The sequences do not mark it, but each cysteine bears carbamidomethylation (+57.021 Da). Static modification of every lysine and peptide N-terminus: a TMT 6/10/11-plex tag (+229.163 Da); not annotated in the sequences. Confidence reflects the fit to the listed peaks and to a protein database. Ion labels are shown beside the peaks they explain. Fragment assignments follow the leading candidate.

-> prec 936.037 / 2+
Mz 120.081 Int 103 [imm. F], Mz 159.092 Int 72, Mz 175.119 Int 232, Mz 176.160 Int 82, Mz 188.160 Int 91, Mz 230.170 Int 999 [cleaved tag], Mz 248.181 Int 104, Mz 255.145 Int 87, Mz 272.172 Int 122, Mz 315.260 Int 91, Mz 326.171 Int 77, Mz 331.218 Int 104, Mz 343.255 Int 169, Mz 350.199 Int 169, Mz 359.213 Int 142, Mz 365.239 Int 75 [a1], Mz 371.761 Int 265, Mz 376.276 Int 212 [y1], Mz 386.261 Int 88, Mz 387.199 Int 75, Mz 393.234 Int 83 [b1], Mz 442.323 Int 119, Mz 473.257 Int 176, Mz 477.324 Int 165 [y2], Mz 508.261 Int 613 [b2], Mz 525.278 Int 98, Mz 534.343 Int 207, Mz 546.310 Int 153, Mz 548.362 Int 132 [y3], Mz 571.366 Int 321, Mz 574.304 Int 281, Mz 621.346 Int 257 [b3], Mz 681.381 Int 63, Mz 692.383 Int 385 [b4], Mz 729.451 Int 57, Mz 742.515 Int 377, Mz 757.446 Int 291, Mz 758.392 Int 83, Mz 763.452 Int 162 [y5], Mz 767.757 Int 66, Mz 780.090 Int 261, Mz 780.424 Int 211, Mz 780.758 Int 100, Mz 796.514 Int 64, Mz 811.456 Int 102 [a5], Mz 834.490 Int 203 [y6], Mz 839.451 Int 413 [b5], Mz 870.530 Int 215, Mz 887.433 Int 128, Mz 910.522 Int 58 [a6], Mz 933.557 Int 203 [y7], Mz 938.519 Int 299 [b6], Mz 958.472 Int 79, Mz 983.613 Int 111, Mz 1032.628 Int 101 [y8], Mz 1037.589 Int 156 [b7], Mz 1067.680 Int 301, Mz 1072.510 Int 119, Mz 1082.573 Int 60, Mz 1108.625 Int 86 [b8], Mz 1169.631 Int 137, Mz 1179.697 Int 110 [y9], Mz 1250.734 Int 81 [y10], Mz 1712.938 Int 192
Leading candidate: YDLAFVVASQATK
Confidence: firm
Mods: only the fixed ones; Molecular formula: C81[13C]8H141N17[15N]2O24; Theoretical neutral mass: 1870.0606 Da; Bond coverage: 11 of 12; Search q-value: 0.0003; Protein match: IgGFc-binding protein (FCGBP, Q9Y6R7); Species: Homo sapiens; Observed mass: 1870.059 Da

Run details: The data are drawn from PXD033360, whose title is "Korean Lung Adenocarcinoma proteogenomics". Organism(s): Homo sapiens. Recorded for this sample: material: lung tissue; clinical group: never-smoker lung adenocarcinoma without EGFR or ALK alteration; extract: tryptic peptides, high-pH reversed-phase fraction, global proteome; fraction: 18. The peptides result from digestion with trypsin. Which instrument and fragmentation? Q Exactive and HCD.